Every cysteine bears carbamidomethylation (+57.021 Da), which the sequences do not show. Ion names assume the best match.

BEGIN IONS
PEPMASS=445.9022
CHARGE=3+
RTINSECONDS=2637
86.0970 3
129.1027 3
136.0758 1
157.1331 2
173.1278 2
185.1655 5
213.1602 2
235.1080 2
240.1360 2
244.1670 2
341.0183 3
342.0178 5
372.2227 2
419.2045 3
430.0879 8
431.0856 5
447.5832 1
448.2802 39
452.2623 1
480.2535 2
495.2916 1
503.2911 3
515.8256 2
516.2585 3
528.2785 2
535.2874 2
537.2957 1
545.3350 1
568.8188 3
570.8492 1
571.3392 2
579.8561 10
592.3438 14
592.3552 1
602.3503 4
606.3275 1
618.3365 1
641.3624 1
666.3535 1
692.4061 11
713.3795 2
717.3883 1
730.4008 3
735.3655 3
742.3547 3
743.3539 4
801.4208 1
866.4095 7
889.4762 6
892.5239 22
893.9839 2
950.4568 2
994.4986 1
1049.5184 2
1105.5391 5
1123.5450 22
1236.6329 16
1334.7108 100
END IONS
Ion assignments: 244.1670 y2; 372.2227 y4; 535.2874 y5; 606.3275 y6; 735.3655 y7; 866.4095 y8; 994.4986 y9; 1123.5450 y10; 1236.6329 y11; 213.1602 b2; 801.4208 b7; 129.1027 y1-H2O; 1105.5391 y10-H2O; 185.1655 a2; 86.0970 imm. L/I; 136.0758 imm. Y
Possible peptides:
  VIEKMEAYGAPK: 99%
Modified residues: none | Molecular formula: C60H98N14O18S | Calculated monoisotopic mass: 1334.6904 Da | Error: -4.2 ppm | Matched intensity: 22% | Stretches of unproven order: G9-A10, P11-K12
Another precursor seems to contribute: DFRPPEPYKGK [z=3] - 419.2045 b3; 495.2916 y4; 516.2585 b4; 592.3438 y5; 742.3547 b6

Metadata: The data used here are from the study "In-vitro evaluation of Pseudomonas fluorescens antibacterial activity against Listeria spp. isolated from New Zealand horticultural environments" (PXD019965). The sample comes from Pseudomonas fluorescens. Sample conditions: material: cells; medium: BHI broth; time: 24 h growth; extract: whole-cell lysate, tryptic digest. The protein sample was treated with trypsin for digestion. Spectra were acquired on TripleTOF 6600.